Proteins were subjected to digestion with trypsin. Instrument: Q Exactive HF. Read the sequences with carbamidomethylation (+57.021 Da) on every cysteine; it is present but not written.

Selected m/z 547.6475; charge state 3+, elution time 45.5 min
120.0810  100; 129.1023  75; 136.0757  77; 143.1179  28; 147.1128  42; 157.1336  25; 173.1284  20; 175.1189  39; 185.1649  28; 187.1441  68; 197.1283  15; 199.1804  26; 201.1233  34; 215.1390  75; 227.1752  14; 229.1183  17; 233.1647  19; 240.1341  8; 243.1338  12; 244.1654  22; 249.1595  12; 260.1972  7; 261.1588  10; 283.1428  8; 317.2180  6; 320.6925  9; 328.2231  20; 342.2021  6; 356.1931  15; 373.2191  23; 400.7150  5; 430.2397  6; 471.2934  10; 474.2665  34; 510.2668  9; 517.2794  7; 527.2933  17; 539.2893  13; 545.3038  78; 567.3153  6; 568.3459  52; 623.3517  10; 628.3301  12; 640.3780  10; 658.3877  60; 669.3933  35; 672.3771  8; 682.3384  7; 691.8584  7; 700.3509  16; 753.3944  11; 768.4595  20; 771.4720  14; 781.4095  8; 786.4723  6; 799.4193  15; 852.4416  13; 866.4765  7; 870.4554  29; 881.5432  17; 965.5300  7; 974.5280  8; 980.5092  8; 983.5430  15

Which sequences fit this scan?
ELKDVDVAILATPTR (very strong, 99%)

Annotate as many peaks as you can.
ion	m/z
y1	175.1189
a2	215.1390
b2	243.1338
y6-H2O++	320.6925
y3-NH3	356.1931
y3	373.2191
y9++	471.2934
y4	474.2665
y5-H2O	527.2933
y5	545.3038
b5-H2O	567.3153
y6-H2O	640.3780
y6	658.3877
b6-H2O	682.3384
b6	700.3509
y7	771.4720
b7-H2O	781.4095
b7	799.4193
b8-H2O	852.4416
b8	870.4554
b9-H2O	965.5300
b9	983.5430

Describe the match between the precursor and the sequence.
The error is +3.8 ppm relative to the theoretical m/z of 547.6454.